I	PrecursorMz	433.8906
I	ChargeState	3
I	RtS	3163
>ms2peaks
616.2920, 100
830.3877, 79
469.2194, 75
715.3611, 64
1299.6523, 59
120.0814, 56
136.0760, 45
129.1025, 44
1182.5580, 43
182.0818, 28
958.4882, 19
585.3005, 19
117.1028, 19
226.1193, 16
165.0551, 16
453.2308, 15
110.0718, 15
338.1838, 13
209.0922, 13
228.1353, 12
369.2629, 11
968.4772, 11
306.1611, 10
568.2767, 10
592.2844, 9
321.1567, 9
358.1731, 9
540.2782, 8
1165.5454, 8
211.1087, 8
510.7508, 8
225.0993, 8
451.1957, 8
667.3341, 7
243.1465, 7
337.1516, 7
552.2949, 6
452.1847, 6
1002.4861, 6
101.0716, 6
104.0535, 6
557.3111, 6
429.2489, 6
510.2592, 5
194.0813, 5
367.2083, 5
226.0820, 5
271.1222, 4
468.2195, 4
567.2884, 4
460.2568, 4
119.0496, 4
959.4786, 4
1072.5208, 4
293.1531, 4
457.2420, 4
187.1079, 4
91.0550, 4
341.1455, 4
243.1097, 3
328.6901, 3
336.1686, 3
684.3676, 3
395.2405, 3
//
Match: VQNKDVFMRY - secure
PTMs: none; Elemental formula: C58H90N16O16S; Theoretical neutral mass: 1298.6441 Da; Explained intensity: 65%; Protein match: Cullin-5 (CUL5, Q93034); Protein's organism: Homo sapiens; Neutral mass: 1298.650 Da
Fragment assignments:
616.2920	y4
830.3877	y6
469.2194	y3
715.3611	y5
1299.6523	precursor
120.0814	Imm-F
136.0760	Imm-Y
182.0818	y1
958.4882	y7
585.3005	b5
338.1838	y2
228.1353	b2
568.2767	b5-NH3
592.2844	y9-NH3 2+
321.1567	y2-NH3
358.1731	internal-NKD
211.1087	b2-NH3
667.3341	b6-NH3
243.1465	internal-NK
101.0716	Imm-Q
104.0535	Imm-M
567.2884	b5-H2O
1072.5208	y8
293.1531	b5 2+
457.2420	internal-NKDV
243.1097	internal-QN
684.3676	b6

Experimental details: Organism(s): Homo sapiens. Sample details: extract: MHC class I immunoprecipitated peptides. The peptides were analyzed without enzymatic digestion. MS instrument: orbitrap.